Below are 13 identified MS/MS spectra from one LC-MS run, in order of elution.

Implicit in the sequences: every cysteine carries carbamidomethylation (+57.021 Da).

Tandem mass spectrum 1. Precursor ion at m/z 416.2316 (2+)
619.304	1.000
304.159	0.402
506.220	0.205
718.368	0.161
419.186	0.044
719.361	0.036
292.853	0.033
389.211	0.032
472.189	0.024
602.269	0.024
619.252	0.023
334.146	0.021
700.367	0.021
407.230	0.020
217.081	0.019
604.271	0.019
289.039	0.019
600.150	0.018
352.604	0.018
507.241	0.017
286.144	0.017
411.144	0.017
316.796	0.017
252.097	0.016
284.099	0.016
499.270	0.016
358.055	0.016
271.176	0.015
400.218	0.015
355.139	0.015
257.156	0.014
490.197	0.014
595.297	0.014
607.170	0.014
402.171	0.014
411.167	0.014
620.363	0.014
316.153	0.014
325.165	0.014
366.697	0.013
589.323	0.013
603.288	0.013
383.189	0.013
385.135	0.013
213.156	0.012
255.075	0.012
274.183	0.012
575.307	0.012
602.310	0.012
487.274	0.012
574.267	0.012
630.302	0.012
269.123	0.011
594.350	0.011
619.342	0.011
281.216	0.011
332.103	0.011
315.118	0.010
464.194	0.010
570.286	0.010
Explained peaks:
619.304 → y(5)+
304.159 → y(2)+
506.220 → y(4)+
718.368 → y(6)+
419.186 → y(3)+
602.269 → y(5)-NH3+
700.367 → y(6)-H2O+
407.230 → prec-H2O++
286.144 → y(2)-H2O+
213.156 → b(2)+
Peptide matches:
1. IVISDER, 0.99
Modified residues: none
Error: -1.4 ppm
Protein: N-acetylmuramate alpha-1-phosphate uridylyltransferase (murU, Q9A2M1)
Precursor neutral mass: 830.449 Da

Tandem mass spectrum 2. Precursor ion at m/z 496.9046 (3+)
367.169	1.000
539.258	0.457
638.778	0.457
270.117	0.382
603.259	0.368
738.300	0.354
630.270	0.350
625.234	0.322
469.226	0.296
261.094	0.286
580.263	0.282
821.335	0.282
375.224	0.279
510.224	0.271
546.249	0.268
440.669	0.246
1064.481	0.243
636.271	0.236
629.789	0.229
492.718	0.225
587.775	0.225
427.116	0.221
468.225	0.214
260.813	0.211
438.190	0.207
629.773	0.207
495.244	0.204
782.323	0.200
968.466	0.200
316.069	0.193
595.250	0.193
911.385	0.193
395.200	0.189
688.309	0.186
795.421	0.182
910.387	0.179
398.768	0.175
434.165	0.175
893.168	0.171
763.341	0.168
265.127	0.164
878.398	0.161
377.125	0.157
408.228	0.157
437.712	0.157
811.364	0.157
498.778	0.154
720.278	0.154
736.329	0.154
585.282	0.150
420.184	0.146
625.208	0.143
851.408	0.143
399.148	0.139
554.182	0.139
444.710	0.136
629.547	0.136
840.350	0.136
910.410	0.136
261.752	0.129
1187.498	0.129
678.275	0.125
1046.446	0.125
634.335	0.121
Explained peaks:
367.169 → y(4)+
539.258 → y(6)+
638.778 → y(13)++
270.117 → y(3)+
603.259 → y(12)++
510.224 → y(10)++
629.773 → y(13)-H2O++
395.200 → y(8)++
688.309 → y(14)++
585.282 → b(6)+
1187.498 → y(12)-H2O+
Peptide matches:
1. LVADADDHLATPGHG, 0.99
Modified residues: none
Error: -5.7 ppm
Protein: Uncharacterized protein (CCNA_00887, A0A0H3C818)
Precursor neutral mass: 1487.692 Da

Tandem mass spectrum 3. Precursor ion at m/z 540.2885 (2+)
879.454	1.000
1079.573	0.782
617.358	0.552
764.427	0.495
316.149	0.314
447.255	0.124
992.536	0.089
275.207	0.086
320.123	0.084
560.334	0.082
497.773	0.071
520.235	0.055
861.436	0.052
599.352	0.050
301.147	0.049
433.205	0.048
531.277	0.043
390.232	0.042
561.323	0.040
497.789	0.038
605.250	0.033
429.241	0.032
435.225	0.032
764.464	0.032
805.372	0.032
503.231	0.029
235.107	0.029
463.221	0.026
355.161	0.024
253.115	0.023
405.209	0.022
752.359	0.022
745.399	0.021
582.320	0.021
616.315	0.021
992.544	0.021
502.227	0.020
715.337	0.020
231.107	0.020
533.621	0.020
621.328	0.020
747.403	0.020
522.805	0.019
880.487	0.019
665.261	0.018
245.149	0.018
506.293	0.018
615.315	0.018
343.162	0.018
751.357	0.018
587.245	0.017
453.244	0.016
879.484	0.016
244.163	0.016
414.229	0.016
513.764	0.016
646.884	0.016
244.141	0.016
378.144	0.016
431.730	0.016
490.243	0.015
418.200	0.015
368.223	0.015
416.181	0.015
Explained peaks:
879.454 → y(8)+
1079.573 → prec+
617.358 → y(6)+
764.427 → y(7)+
316.149 → b(3)+
447.255 → y(4)+
275.207 → y(2)+
320.123 → int(DFG)
560.334 → y(5)+
520.235 → b(5)+
861.436 → y(8)-H2O+
599.352 → y(6)-H2O+
301.147 → int(GDK)
433.205 → int(LDFG)
531.277 → prec-H2O++
390.232 → y(3)+
429.241 → y(4)-H2O+
435.225 → a(4)+
805.372 → b(8)+
463.221 → b(4)+
992.544 → y(9)+
502.227 → b(5)-H2O+
747.403 → y(7)-NH3+
615.315 → b(6)-H2O+
343.162 → int(GIGD)
Peptide matches:
1. SLDFGIGDKK, 0.99
Modified residues: none
Error: -3.2 ppm
Protein: Phosphonates-binding protein (CCNA_00367, A0A0H3C4D8)
Precursor neutral mass: 1078.562 Da

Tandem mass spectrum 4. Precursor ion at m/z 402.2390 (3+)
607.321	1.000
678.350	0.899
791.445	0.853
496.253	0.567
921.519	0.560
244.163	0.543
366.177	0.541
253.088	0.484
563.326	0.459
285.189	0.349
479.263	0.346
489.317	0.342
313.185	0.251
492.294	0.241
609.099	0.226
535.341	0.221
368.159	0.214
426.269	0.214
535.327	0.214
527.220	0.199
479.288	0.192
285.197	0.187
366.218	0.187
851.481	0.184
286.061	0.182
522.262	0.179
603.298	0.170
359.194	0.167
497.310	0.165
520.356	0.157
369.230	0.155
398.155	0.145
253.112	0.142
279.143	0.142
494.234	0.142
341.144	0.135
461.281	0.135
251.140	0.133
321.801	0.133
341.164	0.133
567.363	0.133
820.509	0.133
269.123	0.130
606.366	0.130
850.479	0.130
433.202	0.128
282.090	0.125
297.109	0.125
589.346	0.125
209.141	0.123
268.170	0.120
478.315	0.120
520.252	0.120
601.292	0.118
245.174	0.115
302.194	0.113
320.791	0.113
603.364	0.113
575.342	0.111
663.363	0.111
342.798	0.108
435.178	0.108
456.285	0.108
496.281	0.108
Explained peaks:
496.253 → y(4)+
921.519 → y(9)+
359.194 → y(3)+
850.479 → y(8)+
Peptide matches:
1. VALAGALIHDPK, 0.90
Modified residues: none
Error: -2.0 ppm
Protein: ABC transporter ATP-binding protein (CCNA_00881, A0A0H3C816)
Precursor neutral mass: 1203.695 Da

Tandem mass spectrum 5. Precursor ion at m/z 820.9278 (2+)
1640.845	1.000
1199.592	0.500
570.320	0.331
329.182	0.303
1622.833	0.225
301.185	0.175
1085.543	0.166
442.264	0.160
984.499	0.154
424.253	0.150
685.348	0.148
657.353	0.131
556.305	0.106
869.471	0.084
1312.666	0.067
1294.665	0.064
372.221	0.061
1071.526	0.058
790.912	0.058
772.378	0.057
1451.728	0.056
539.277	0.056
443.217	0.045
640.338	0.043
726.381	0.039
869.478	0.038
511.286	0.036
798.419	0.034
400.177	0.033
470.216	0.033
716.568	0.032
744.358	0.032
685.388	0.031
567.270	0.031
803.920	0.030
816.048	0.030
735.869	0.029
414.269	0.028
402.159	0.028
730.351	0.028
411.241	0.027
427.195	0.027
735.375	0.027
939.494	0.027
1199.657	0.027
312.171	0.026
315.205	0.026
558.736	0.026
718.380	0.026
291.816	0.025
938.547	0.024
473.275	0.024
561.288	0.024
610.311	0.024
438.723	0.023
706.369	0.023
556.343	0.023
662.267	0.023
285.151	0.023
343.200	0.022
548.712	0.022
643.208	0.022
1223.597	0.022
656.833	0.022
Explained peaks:
1640.845 → prec+
1199.592 → y(12)+
570.320 → y(6)+
329.182 → b(4)+
301.185 → a(4)+
1085.543 → y(11)+
442.264 → b(5)+
984.499 → y(10)+
424.253 → b(5)-H2O+
685.348 → y(7)+
657.353 → b(7)+
556.305 → b(6)+
869.471 → y(9)+
1312.666 → y(13)+
1294.665 → y(13)-H2O+
372.221 → y(4)+
1071.526 → b(11)+
772.378 → b(8)+
1451.728 → y(15)-NH3+
539.277 → b(6)-NH3+
640.338 → b(7)-NH3+
726.381 → y(15)-NH3++
414.269 → a(5)+
402.159 → int(NTDA)
315.205 → y(3)+
473.275 → y(5)+
706.369 → y(14)++
656.833 → y(13)++
Peptide matches:
1. TAGVINTDALDPTGPAK, 0.99
Modified residues: none
Error: -0.4 ppm
Protein: M28-family zinc peptidase (CCNA_03205, A0A0H3CE84)
Precursor neutral mass: 1639.841 Da

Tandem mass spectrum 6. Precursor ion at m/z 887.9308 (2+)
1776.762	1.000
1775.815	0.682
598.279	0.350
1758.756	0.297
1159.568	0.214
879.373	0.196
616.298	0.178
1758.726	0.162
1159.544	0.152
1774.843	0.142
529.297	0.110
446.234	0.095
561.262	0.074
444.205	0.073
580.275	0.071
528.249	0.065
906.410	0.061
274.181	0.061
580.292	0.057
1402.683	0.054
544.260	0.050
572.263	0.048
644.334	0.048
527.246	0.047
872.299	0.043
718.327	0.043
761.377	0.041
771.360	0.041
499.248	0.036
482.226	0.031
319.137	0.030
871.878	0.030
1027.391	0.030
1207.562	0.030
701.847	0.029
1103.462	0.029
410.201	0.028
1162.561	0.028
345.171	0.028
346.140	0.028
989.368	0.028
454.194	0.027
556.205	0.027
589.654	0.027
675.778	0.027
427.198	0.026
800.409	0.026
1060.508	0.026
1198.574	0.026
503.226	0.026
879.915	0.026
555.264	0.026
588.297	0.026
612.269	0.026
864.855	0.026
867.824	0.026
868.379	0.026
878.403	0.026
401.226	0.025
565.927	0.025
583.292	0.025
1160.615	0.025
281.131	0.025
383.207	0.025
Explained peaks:
598.279 → b(7)-H2O+
1159.568 → y(11)+
616.298 → b(7)+
1774.843 → prec+
529.297 → y(5)+
444.205 → b(5)+
906.410 → y(8)+
580.292 → y(11)++
1402.683 → y(14)+
644.334 → y(6)+
527.246 → b(6)-H2O+
701.847 → y(14)++
588.297 → a(7)+
Peptide matches:
1. DTGVATAPGVDFDPVEGK, 0.90
Modified residues: none
Error: +2.8 ppm
Protein: Aminotransferase (CCNA_02539, A0A0H3CCD5)
Precursor neutral mass: 1773.847 Da

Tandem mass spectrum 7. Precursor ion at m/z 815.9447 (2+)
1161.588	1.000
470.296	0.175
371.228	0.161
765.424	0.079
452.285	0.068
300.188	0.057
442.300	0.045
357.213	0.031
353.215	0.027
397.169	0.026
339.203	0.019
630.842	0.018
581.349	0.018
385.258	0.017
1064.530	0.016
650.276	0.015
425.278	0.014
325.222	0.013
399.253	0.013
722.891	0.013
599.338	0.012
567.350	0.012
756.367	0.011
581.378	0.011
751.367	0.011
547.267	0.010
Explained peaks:
1161.588 → y(11)+
470.296 → b(5)+
371.228 → b(4)+
765.424 → y(7)+
452.285 → b(5)-H2O+
300.188 → b(3)+
442.300 → a(5)+
353.215 → b(4)-H2O+
397.169 → int(PPSD)
385.258 → y(3)+
1064.530 → y(10)+
722.891 → y(14)++
567.350 → b(6)+
Peptide matches:
1. SVLAVPPSDPAPDLPR, 0.90
Modified residues: none
Error: +1.4 ppm
Protein: 6-phosphogluconolactonase (pgl, Q9A6N1)
Precursor neutral mass: 1629.875 Da

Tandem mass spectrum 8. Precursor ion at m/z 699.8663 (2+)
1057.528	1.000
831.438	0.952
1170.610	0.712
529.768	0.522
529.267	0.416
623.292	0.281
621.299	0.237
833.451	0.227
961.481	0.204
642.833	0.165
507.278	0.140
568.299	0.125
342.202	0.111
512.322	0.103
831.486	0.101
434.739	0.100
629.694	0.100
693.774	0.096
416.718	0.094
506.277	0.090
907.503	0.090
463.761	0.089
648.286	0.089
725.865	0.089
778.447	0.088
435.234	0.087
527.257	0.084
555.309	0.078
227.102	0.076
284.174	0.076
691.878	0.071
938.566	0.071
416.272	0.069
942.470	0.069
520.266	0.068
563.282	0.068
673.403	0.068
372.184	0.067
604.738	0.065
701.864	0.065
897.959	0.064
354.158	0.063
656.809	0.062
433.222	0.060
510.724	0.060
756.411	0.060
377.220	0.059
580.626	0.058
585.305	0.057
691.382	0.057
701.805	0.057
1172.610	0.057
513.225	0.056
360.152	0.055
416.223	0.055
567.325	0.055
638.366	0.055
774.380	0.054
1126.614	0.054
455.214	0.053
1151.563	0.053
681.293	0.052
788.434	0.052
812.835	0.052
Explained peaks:
1057.528 → y(9)+
831.438 → y(7)+
1170.610 → y(10)+
529.768 → y(9)++ isotope
529.267 → y(9)++
621.299 → y(5)+
568.299 → b(5)+
342.202 → b(3)+
506.277 → y(4)+
778.447 → b(7)+
435.234 → y(3)+
227.102 → int(PE)
942.470 → y(8)-H2O+
520.266 → y(9)-H2O++
416.223 → y(7)++
455.214 → int(DLPE)
Peptide matches:
1. LDLPEPLDAPYR, 0.99
Modified residues: none
Error: -0.7 ppm
Protein: Cyclic di-GMP effector protein PopA (popA, A0A0H3C8I4)
Precursor neutral mass: 1397.718 Da

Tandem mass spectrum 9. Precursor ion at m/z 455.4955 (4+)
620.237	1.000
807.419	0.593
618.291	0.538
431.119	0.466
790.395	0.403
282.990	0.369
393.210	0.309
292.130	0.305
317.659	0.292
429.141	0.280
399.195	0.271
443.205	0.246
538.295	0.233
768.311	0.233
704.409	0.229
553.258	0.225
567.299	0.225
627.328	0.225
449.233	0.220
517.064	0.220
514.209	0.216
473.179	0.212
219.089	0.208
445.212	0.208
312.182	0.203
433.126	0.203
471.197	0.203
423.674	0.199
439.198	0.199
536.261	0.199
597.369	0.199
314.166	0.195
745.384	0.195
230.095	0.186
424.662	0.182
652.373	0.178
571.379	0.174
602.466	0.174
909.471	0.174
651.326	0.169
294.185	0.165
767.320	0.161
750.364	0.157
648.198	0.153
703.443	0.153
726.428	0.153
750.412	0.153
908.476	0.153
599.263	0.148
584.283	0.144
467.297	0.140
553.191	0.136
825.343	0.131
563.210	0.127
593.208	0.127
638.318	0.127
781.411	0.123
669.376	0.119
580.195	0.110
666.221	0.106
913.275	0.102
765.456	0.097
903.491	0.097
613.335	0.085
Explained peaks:
807.419 → y(7)+
790.395 → y(7)-NH3+
443.205 → a(6)+
449.233 → y(3)+
312.182 → y(2)+
471.197 → b(6)+
536.261 → y(4)+
745.384 → b(16)-H2O++
750.412 → y(6)+
908.476 → y(8)+
584.283 → b(7)+
Peptide matches:
1. GGAPMGLLTLTGLTSHHR, 0.90
Modified residues: none
Error: -2.3 ppm
Protein: Acetyltransferase (CCNA_01531, A0A0H3C9M8)
Precursor neutral mass: 1817.953 Da

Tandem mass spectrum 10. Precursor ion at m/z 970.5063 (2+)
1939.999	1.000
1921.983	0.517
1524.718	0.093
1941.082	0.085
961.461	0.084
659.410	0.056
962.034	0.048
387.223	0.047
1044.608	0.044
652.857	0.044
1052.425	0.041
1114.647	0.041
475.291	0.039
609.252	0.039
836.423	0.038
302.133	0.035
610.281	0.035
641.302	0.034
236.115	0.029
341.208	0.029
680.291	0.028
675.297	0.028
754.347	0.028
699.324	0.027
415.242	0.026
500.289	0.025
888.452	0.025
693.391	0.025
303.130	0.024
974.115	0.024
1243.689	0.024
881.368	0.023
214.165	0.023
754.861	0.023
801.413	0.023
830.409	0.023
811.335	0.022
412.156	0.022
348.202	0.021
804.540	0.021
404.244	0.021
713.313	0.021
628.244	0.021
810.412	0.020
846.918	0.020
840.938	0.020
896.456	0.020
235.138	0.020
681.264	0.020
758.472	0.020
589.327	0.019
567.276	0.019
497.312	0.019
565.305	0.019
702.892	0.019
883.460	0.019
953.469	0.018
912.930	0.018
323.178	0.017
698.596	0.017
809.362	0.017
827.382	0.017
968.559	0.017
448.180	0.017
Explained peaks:
1939.999 → prec+
659.410 → y(7)+
387.223 → y(4)-NH3+
1052.425 → b(11)-NH3+
1114.647 → y(12)+
475.291 → y(5)+
609.252 → b(6)-NH3+
680.291 → b(7)-NH3+
1243.689 → y(13)+
801.413 → y(17)++
404.244 → y(4)+
758.472 → y(8)+
968.559 → y(10)-H2O+
Peptide matches:
1. QPIDDGAEAGDIVAIAGLSK, 0.90
Modified residues: none
Error: +4.2 ppm
Protein: Large ribosomal subunit assembly factor BipA (bipA, A0A0H3C6J8)
Precursor neutral mass: 1938.998 Da

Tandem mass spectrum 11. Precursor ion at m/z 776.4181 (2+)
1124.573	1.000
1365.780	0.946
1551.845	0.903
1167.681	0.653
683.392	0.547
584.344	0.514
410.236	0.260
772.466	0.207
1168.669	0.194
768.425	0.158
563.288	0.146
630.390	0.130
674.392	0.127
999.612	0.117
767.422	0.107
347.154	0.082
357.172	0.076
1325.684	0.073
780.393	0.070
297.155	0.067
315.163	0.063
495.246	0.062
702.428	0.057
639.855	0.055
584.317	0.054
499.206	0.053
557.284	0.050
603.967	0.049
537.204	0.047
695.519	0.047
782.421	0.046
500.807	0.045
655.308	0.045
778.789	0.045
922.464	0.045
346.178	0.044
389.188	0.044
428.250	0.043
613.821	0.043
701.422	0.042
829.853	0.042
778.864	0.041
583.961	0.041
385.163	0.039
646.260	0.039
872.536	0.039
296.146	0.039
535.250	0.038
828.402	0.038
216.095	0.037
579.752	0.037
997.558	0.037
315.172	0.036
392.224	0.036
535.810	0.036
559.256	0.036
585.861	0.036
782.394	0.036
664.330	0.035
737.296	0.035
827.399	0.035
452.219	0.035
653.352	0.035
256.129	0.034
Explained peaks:
1365.780 → y(14)+
1551.845 → prec+
1167.681 → y(12)+
683.392 → y(14)++
584.344 → y(12)++
772.466 → y(8)+
630.390 → y(6)+
674.392 → y(14)-H2O++
767.422 → prec-H2O++
780.393 → b(8)+
297.155 → int(PAQ)
922.464 → b(10)+
701.422 → y(7)+
535.250 → b(6)-H2O+
535.810 → y(11)++
256.129 → a(3)+
Peptide matches:
1. GEPTPAQVAAAVTAIR, 0.90
Modified residues: none
Error: -12.9 ppm
Protein: Anthranilate phosphoribosyltransferase (trpD, B8GWP8)
Precursor neutral mass: 1550.822 Da

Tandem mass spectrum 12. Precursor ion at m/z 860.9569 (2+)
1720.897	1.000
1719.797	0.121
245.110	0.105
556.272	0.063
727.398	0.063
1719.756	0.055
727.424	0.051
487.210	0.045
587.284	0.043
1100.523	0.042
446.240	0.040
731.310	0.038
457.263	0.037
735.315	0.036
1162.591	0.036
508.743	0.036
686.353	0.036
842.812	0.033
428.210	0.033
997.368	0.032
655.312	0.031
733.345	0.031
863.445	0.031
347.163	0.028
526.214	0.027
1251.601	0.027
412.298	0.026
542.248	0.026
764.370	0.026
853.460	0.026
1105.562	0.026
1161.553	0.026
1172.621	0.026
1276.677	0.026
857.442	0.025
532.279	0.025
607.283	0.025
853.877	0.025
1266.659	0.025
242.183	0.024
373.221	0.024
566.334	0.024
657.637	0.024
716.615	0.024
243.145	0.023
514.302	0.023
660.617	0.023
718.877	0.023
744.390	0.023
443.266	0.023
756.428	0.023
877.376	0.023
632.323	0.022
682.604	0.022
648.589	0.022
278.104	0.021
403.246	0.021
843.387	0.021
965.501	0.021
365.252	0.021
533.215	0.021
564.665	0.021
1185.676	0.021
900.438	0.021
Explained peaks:
556.272 → b(5)+
727.398 → y(7)+
347.163 → y(3)+
1266.659 → y(12)+
965.501 → y(9)+
Peptide matches:
1. (-17.03)-QVLMTSITHPVIADGR, 0.90
Modified residues: cyclisation to pyroglutamate on the N-terminus
Error: +0.8 ppm
Protein: Methyl-accepting chemotaxis protein (CCNA_02935, A0A0H3CDH1)
Precursor neutral mass: 1719.899 Da

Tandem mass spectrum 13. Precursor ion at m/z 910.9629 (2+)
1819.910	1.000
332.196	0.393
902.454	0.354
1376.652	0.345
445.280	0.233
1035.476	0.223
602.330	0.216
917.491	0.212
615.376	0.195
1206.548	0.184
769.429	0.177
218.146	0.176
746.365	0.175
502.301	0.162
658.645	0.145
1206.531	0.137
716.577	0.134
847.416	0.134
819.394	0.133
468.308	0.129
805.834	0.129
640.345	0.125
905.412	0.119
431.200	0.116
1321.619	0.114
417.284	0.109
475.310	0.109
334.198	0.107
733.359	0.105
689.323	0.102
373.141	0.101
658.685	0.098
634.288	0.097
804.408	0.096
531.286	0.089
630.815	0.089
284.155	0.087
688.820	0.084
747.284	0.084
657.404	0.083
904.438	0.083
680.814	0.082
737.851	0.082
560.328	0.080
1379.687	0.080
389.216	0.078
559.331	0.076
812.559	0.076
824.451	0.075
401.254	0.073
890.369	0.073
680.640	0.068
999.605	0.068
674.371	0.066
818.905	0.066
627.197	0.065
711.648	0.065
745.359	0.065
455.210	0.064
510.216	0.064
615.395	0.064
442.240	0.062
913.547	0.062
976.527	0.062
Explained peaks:
332.196 → b(3)+
902.454 → prec-NH3++
1376.652 → y(15)+
445.280 → b(4)+
1035.476 → y(11)+
602.330 → y(6)+
917.491 → b(9)+
769.429 → b(8)-NH3+
218.146 → y(2)+
502.301 → b(5)+
1206.531 → y(13)+
847.416 → y(9)+
417.284 → a(4)+
733.359 → y(7)+
689.323 → y(15)++ isotope
531.286 → y(5)+
688.820 → y(15)++
904.438 → y(10)+
389.216 → int(AFIG)
818.905 → y(17)++
745.359 → y(16)++
615.395 → b(6)+
442.240 → y(4)-H2O+
Peptide matches:
1. IAFIGLGNMGGGMAANQAK, 0.99
Modified residues: none
Error: +2.2 ppm
Protein: 3-hydroxyisobutyrate dehydrogenase (CCNA_01416, A0A0H3C9B4)
Precursor neutral mass: 1819.911 Da

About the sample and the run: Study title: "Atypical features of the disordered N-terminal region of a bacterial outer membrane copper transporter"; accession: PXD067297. The sample analysed here came from Caulobacter vibrioides NA1000. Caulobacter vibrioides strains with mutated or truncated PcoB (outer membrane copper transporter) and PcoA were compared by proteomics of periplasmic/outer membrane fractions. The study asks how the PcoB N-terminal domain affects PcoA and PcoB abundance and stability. Recorded for this sample: strain: NA1000; medium: PYE. Proteins were subjected to digestion with trypsin. MS/MS acquired on timsTOF Pro.